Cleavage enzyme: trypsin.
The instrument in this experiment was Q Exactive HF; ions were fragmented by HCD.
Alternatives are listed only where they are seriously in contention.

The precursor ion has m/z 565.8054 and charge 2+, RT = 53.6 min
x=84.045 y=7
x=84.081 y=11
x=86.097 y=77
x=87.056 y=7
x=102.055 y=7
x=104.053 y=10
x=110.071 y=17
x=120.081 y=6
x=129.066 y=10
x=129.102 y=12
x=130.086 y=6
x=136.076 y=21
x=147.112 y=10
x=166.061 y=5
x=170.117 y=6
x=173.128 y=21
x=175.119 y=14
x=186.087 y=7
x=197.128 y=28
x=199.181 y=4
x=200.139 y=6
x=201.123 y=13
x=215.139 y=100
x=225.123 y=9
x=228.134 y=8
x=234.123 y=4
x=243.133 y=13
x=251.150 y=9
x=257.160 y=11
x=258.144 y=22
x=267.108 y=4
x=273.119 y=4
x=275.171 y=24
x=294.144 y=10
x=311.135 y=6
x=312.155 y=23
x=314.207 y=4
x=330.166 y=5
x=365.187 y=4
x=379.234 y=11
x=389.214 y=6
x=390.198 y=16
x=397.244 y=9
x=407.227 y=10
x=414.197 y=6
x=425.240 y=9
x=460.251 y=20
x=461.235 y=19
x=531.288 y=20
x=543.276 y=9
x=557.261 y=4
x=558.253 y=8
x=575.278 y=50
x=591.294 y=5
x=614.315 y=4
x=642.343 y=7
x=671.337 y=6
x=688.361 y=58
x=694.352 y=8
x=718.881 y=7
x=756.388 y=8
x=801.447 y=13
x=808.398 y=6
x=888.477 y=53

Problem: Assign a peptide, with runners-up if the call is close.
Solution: EISLLNADQK 0.99

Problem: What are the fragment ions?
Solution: Imm-E-H2O (84.045); Imm-K-NH3 (84.081); Imm-L/I (86.097); Imm-N (87.056); a1 (102.055); y1-H2O (129.102); y1-NH3 (130.086); y1 (147.112); int IS-CO (173.128); int NA (186.087); int LN-CO (200.139); int IS (201.123); a2 (215.139); b2-H2O (225.123); int LN (228.134); b2 (243.133); y2-H2O (257.160); y2-NH3 (258.144); y2 (275.171); b3-H2O (312.155); int ISL (314.207); b3 (330.166); y3 (390.198); int LNAD (414.197); b4-H2O (425.240); y4 (461.235); y5-NH3 (558.253); y5 (575.278); y6-NH3 (671.337); y6 (688.361); y7 (801.447); y8 (888.477)
Further peaks fit a co-eluting peptide: KGEDIVNMNYAAVDR [z=3] - y1 (175.119); y3 (389.214); y4 (460.251); y5 (531.288); b5 (543.276); b6 (642.343); y6 (694.352); b7 (756.388); y7 (808.398)